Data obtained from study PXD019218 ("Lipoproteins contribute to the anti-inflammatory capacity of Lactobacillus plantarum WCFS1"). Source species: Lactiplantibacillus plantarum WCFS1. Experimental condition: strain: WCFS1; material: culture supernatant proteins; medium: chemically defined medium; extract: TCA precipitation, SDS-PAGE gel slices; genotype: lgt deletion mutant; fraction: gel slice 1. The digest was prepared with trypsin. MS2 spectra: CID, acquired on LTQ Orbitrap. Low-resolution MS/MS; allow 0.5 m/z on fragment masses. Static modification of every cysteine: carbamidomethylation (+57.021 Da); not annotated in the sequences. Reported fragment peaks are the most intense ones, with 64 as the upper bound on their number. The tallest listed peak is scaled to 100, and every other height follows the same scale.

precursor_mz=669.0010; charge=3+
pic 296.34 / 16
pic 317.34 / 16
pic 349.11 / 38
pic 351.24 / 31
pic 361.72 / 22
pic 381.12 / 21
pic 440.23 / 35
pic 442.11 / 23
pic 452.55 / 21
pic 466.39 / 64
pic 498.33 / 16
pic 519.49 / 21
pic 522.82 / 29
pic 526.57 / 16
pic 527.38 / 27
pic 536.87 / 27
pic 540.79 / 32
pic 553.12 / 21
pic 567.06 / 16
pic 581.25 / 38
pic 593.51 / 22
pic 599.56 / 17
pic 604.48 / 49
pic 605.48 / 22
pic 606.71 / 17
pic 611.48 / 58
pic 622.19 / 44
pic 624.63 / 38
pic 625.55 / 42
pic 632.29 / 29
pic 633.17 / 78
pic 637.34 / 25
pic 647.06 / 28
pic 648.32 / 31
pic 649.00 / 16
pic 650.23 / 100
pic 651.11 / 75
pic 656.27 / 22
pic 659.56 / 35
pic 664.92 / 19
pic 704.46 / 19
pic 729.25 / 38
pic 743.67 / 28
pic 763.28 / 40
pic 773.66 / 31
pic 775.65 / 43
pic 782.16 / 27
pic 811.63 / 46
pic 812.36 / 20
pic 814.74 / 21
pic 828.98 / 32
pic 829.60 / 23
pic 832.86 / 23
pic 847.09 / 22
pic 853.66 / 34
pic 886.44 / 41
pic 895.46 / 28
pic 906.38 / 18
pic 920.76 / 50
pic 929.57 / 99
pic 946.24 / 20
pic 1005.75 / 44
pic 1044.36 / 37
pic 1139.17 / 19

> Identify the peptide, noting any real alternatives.
- SQYGSSFSTVLSQNGLTTK, probability 99%

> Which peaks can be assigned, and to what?
349.11 (y3 +TTK), 633.17 (y6 +NGL), 317.34 (y6 2+), 381.12 (y7 2+ +Q), 581.25 (y11 2+), 624.63 (y12 2+ +S), 895.46 (y17 2+), 1044.36 (b10), 522.82 (b10 2+), 743.67 (b14 2+), 828.98 (b16 2+ +GL), 763.28 (b15-H2O 2+), 351.24 (a3)

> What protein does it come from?
Foldase protein PrsA 1 (prsA1, Q88X05), residues 83 to 101.

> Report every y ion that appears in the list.
y3, y6, y7, y11, y12 and y17.

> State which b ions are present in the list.
b10, b14 and b16.

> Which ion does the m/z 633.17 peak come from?
The ion observed at m/z 633.17 is y6. It represents the last 6 residues (NGLTTK), charge 1+.